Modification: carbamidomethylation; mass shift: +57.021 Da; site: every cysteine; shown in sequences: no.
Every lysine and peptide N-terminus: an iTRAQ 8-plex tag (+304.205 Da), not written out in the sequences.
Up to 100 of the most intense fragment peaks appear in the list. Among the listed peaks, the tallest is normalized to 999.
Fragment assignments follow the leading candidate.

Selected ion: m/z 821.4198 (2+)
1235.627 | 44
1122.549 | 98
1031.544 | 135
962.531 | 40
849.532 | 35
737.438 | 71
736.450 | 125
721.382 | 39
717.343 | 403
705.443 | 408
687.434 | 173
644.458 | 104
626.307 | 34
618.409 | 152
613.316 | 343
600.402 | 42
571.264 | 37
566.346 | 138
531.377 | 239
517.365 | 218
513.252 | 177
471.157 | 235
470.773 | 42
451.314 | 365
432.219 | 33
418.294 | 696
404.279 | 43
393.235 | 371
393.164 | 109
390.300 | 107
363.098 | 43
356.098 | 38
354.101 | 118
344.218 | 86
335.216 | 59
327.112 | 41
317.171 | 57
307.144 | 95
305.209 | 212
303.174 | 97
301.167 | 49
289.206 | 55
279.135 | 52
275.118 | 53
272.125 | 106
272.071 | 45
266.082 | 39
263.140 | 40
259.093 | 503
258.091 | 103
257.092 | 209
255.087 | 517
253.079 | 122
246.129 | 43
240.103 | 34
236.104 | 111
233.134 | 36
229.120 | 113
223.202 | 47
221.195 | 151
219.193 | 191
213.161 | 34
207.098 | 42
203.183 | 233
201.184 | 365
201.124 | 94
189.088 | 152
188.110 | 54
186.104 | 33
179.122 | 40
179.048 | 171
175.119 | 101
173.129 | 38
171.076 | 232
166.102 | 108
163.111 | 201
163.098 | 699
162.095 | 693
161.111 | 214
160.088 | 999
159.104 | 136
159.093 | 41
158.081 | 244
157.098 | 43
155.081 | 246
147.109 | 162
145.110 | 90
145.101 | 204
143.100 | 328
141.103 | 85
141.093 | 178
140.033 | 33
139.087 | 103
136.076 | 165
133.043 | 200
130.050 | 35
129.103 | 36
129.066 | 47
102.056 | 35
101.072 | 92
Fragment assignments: y2 +ST = 207.098, b1 +L = 418.294, b2 +V = 517.365, b3 +T = 618.409, b4 +S = 705.443, b6 +PC = 962.531, b7 +C = 1122.549, b8 +I = 1235.627, y1-H2O = 102.056, y2-H2O = 189.088, b3-H2O = 600.402, b4-H2O = 687.434, a1 = 390.300, Imm-C(cam) = 133.043, whole tag = 305.209
Proposed peptide: LVTSPCCIVTST
Probability: 0.75
Other contenders: none
Precursor neutral mass: 1640.825 Da

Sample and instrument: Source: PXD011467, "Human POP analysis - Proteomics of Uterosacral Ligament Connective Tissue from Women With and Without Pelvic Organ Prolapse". Sample species: Homo sapiens. Sample details: material: uterosacral ligament connective tissue. The digestion used trypsin. Instrument = Q Exactive.